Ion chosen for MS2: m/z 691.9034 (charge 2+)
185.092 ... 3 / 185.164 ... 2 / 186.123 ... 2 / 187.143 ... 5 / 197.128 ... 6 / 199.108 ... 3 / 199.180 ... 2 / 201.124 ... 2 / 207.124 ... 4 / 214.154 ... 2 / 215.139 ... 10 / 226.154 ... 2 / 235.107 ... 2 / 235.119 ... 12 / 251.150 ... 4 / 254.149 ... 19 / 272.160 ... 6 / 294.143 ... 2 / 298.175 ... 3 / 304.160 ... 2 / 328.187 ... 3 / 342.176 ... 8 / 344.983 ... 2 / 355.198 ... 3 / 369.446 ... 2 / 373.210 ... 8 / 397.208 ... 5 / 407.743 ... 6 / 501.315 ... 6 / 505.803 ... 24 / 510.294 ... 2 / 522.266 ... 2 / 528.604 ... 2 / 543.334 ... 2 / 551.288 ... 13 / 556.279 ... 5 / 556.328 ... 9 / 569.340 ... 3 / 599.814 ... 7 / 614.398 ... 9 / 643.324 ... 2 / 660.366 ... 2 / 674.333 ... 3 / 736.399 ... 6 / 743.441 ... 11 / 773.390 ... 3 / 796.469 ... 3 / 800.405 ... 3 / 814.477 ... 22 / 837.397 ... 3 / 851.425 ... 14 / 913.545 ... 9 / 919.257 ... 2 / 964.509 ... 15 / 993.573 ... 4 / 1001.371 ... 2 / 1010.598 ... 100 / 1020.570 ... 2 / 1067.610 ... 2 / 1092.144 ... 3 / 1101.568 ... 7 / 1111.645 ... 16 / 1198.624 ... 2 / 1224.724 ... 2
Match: GTITPVAELKPTR
Estimated confidence: near certain
Calculated mass: 1381.7929 Da
Precursor mass error: -0.5 ppm
Protein match: DNA ligase (ligA, Q8KF74)
Position in protein: 342-354
Organism: Chlorobaculum tepidum
Order not fixed by the main ion series: G1-T2, P11-R13
Fragment annotation: 187.143 int TI-28, 197.128 int PV, 199.108 int TP, 215.139 int TI, 226.154 int KP, 254.149 b_3-18, 272.160 b_3, 298.175 int TPV, 355.198 b_4-18, 373.210 b_4, 397.208 int PVAE, 407.743 y_7^2, 501.315 y_4, 505.803 b_10^2, 510.294 int PVAEL, 556.328 y_10^2, 614.398 y_5, 743.441 y_6, 796.469 y_7-18, 814.477 y_7, 913.545 y_8, 993.573 b_10-17, 1010.598 b_10, 1111.645 y_10, 1224.724 y_11

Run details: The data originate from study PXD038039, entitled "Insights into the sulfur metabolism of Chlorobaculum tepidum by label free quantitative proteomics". Origin (species): Chlorobaculum tepidum TLS. Digest: trypsin. Which fragmentation method? HCD.